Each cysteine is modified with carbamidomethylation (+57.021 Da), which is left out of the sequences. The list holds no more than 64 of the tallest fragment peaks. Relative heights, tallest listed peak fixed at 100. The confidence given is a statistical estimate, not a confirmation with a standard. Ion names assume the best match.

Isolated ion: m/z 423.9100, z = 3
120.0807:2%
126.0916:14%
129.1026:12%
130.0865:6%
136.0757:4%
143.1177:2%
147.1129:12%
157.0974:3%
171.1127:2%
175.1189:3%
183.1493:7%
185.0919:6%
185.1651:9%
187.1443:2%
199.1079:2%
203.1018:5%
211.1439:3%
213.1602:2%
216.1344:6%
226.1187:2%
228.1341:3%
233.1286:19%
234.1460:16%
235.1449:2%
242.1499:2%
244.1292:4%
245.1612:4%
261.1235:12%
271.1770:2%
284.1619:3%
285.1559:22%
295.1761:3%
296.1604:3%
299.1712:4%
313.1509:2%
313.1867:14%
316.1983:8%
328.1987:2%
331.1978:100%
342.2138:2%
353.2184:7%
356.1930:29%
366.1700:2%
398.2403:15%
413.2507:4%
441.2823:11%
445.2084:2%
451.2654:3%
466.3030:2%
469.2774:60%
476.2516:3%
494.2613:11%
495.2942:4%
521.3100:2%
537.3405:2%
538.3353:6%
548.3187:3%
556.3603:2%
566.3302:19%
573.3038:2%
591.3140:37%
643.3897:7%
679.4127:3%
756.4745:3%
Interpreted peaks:
129.1026  y1-H2O
130.0865  y1-NH3
136.0757  Y immonium
147.1129  y1
157.0974  y3-H2O++
183.1493  PL-CO internal
185.0919  PS internal
211.1439  PL internal
216.1344  y2-H2O
233.1286  PY-CO internal
234.1460  y2
235.1449  b5++
242.1499  a3
261.1235  PY internal
296.1604  y5++
313.1867  y3-H2O
331.1978  y3
398.2403  b4
441.2823  a5
445.2084  PYPS internal
451.2654  b5-H2O
469.2774  b5
476.2516  y4-H2O
494.2613  y4
538.3353  a6
548.3187  b6-H2O
566.3302  b6
573.3038  y5-H2O
591.3140  y5
679.4127  b7
Putative peptide: (+42.01)-LGGKAPLPYPSK
Assignment confidence: 0.99
Modified residues: acetylation on the N-terminus
Chemical formula: C60H96N14O16
Theoretical neutral mass: 1268.7129 Da
Error: -3.7 ppm
Bonds covered: 8 of 11
Protein's organism: Homo sapiens
Precursor neutral mass: 1268.708 Da

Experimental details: Sample species: Homo sapiens. Proteolytic enzyme: trypsin. Fragmentation | HCD.